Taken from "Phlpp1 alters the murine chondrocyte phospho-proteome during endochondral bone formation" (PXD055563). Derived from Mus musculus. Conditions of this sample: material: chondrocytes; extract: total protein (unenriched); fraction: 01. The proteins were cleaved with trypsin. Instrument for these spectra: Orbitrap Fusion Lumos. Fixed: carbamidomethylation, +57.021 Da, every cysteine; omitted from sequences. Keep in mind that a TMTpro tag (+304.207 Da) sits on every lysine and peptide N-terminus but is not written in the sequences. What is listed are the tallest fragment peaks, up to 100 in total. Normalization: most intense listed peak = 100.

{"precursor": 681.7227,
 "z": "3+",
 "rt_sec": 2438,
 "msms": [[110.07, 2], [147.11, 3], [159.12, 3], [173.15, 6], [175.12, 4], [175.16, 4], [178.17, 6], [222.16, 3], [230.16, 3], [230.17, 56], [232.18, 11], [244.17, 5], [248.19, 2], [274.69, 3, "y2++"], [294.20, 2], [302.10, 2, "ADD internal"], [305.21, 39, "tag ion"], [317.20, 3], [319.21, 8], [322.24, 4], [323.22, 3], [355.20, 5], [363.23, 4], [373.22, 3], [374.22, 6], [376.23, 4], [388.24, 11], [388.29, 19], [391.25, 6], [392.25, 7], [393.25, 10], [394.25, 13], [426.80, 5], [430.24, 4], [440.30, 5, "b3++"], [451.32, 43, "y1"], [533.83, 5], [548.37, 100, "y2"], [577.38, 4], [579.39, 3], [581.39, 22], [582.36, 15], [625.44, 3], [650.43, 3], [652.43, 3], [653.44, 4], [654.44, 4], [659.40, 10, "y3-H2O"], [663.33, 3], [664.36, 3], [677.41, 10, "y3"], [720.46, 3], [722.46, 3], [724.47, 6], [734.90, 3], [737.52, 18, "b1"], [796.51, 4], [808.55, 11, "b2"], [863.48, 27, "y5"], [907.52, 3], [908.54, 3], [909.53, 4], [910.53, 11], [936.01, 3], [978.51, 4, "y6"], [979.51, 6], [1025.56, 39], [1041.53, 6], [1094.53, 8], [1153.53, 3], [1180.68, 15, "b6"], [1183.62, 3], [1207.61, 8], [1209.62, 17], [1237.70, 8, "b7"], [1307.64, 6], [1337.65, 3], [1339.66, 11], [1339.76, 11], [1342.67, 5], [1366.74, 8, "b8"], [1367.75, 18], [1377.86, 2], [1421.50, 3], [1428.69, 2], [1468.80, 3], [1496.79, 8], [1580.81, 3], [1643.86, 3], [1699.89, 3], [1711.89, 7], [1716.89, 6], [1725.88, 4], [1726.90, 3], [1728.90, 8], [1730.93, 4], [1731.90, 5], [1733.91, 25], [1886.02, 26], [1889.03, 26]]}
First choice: KAAADDGEEPK 0.99
Formula: C70[13C]21H150N16[15N]6O29
Precursor error: -0.1 ppm
Explained intensity: 33%
Protein match: DNA repair nuclease/redox regulator APEX1 (Apex1, P28352)
Protein's organism: Mus musculus
Stretches of unproven order: A4-D5